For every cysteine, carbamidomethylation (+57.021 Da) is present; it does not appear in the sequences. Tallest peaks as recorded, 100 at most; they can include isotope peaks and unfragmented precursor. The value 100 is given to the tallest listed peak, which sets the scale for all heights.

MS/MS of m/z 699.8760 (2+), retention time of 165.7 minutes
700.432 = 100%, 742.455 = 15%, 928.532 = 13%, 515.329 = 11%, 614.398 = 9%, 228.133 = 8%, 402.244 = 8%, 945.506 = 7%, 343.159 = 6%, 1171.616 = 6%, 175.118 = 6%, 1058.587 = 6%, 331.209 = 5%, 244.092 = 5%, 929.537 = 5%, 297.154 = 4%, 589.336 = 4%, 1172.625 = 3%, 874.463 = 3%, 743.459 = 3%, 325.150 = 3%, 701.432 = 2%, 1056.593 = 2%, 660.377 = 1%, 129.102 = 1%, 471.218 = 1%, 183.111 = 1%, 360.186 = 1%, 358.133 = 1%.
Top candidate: LNDQWQVLAGVR (99%)
Theoretical neutral mass: 1397.7415 Da
Explained intensity: 44%
Backbone bonds with an ion: 9 of 11
Precursor neutral mass: 1397.737 Da
Order taken from the database: L1-N2, G10-V11
Labelled peaks:
- y1, 175.118
- b2, 228.133
- b3-H2O, 325.150
- y3, 331.209
- b3, 343.159
- int NDQ, 358.133
- y4, 402.244
- b4, 471.218
- y5, 515.329
- y6, 614.398
- y7, 742.455
- y7 M+1, 743.459
- y8, 928.532
- y8 M+1, 929.537
- y9, 1056.593
- y10, 1171.616
- y10 M+1, 1172.625
Another precursor seems to contribute: EGGVLADVAPTMLK [z=2] - b3 244.092, y5 589.336, y8 874.463, y9 945.506, y10 1058.587

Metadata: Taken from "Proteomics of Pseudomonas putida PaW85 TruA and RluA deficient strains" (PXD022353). The biological source of the sample is Pseudomonas putida KT2440. Sample conditions: strain: PaW85 (KT2440 isogenic); material: whole cells; genotype: rluA deletion; medium: M9 glucose + casamino acids; time: mid-log phase. Protein cleavage by trypsin. For these measurements the instrument was LTQ Orbitrap XL.